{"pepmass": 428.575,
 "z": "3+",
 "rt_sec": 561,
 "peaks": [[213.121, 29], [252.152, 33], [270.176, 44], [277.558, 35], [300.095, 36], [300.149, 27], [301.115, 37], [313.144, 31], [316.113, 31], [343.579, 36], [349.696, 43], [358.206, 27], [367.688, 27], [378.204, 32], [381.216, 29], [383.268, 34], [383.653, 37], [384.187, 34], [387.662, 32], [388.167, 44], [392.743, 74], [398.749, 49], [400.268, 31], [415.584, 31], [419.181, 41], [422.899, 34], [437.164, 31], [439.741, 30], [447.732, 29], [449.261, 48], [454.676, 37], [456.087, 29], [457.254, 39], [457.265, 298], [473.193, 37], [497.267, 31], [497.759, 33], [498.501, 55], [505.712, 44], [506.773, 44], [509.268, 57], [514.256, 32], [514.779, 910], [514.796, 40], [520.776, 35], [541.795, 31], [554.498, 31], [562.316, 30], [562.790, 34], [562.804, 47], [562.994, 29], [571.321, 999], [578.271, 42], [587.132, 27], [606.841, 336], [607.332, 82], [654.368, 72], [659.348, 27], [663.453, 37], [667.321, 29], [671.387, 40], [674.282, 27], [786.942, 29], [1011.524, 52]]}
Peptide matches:
#1 AAIDEIDRPKR (99%)
PTMs: none
Monoisotopic mass: 1282.6993 Da
Share of listed intensity explained: 62%
Backbone bonds with an ion: 6 of 10
Protein match: Syndetin (Vps50, Q8CI71)
Protein's organism: Mus musculus
Observed mass: 1282.703 Da
Residues the ladder does not order: I6-R8, P9-R11
Annotation:
mz,ion
270.176,y4-NH3 2+
381.216,y9 3+
392.743,y6 2+
400.268,y3
422.899,precursor-NH3 3+
457.265,y7 2+
514.779,y8 2+
562.316,y9-H2O 2+
562.804,y9-NH3 2+
571.321,y9 2+
606.841,y10 2+
654.368,y5-NH3
1011.524,y8-NH3

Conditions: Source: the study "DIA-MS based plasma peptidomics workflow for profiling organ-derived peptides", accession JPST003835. Sample: Mus musculus. No enzymatic digestion preceded the measurement of these peptides. Instrument of acquisition: timsTOF HT.